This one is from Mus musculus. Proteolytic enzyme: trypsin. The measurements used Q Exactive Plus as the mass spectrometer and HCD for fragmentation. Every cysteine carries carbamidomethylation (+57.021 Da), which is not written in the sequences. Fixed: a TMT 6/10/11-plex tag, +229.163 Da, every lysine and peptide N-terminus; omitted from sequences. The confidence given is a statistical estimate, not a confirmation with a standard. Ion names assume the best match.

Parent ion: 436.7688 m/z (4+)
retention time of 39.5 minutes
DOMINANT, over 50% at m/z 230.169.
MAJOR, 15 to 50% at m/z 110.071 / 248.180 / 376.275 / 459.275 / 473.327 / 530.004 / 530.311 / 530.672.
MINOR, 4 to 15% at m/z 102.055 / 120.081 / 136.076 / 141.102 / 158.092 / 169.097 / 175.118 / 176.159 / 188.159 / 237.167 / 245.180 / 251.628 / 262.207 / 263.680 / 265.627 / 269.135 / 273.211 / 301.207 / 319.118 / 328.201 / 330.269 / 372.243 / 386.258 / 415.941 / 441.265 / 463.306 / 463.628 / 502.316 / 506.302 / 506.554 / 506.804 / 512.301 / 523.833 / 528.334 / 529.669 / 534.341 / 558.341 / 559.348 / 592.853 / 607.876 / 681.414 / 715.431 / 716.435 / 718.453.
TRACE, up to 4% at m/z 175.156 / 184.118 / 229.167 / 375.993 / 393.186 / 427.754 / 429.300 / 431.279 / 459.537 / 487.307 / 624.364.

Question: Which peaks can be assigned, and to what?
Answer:
376.275	y_1 +K
473.327	y_2 +P
237.167	y_2^2
523.833	y_5^2 +KES
559.348	y_6^2 +A
607.876	y_7^2 +P
301.207	b_1 +A
372.243	b_2 +A
459.275	b_3 +S
530.311	b_4 +A
528.334	b_7^2 +PAK
592.853	b_8^2 +E
441.265	b_3-H2O
512.301	b_4-H2O
273.211	a_1
431.279	a_3
502.316	a_4
558.341	int(AKE)
102.055	Imm-E
230.169	whole tag

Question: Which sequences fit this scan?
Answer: AASAPAKESPK - near certain, 99%

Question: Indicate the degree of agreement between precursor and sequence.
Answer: A theoretical m/z of 436.7698 puts the error at -2.2 ppm.